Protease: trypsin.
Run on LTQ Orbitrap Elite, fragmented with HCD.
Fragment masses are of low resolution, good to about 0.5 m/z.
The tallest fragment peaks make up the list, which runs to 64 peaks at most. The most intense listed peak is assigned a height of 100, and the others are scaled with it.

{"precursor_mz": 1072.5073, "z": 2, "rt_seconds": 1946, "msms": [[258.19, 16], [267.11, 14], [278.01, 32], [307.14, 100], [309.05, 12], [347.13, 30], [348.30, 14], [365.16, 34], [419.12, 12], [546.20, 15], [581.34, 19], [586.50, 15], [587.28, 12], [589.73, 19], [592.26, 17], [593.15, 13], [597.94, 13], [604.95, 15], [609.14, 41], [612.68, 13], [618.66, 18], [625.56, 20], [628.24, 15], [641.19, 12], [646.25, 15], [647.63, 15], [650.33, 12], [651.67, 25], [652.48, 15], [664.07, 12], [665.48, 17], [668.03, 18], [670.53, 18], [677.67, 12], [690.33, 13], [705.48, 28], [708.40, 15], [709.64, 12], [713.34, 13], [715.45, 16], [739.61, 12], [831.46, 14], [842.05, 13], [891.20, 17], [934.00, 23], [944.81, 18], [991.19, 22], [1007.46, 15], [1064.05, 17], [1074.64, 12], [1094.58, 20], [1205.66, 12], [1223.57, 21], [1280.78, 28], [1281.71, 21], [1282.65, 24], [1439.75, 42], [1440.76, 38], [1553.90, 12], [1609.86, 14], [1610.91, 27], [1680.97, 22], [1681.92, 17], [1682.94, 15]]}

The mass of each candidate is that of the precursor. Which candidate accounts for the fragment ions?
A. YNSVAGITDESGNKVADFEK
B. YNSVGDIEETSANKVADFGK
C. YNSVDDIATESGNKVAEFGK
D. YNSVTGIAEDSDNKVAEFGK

A. The number of matched b and y ions is 15 for A, 6 for B, 6 for C and 10 for D.

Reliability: 99%
Matched peaks: y13 = 1439.75, y5 = 609.14, y13 isotope = 1440.76, b3 = 365.16, b2 = 278.01, b3-H2O = 347.13, b7 = 705.48, y18 2+ = 934.00, y19 2+ = 991.19, y16 = 1680.97, y11 = 1223.57, y10 = 1094.58, y16 isotope = 1681.92, b6 = 592.26, y2-H2O = 258.19, y6 = 708.40, y9 = 1007.46, y15 = 1609.86, y6-H2O = 690.33, y11-H2O = 1205.66